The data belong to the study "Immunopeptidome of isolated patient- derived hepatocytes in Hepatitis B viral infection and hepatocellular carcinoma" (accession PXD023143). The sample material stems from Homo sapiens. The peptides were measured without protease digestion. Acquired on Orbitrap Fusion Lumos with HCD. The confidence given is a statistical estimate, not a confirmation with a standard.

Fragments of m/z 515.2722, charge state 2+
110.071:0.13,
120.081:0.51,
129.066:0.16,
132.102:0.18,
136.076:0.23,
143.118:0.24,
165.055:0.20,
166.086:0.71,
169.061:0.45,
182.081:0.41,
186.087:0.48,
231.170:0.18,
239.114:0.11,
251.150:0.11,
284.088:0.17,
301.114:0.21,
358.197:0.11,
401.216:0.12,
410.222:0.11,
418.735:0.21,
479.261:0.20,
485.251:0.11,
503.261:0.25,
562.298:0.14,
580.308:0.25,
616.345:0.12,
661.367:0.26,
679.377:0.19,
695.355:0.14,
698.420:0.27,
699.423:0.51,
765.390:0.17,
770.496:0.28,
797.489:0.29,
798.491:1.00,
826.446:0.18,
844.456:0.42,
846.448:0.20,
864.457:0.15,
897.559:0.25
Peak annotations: y1 +F 166.086; y4 +HTV 503.261; y5 +L 616.345; y7 +DL 844.456; b2 +GQ 186.087; b3 +D 301.114; b7 765.390; b8 +V 864.457; y4-H2O 485.251; y7-H2O 826.446; b2-NH3 169.061; b3-NH3 284.088; b8-H2O 846.448; internal-HT 239.114; internal-LH 251.150; internal-DLLH 479.261; imm H 110.071; imm F 120.081
Plausible peptides:
1) GQDLLHTVF, 99%
Modifications: none; Formula: C47H72N12O14; Calculated monoisotopic mass: 1028.5291 Da; Precursor mass error: +0.7 ppm; Explained intensity: 45%; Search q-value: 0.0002; Protein match: Nicotinamide phosphoribosyltransferase (NAMPT, P43490); Residues: 454-462; Protein's organism: Homo sapiens; Measured neutral mass: 1028.530 Da; Residues whose order the peaks leave open: G1-Q2, H6-T7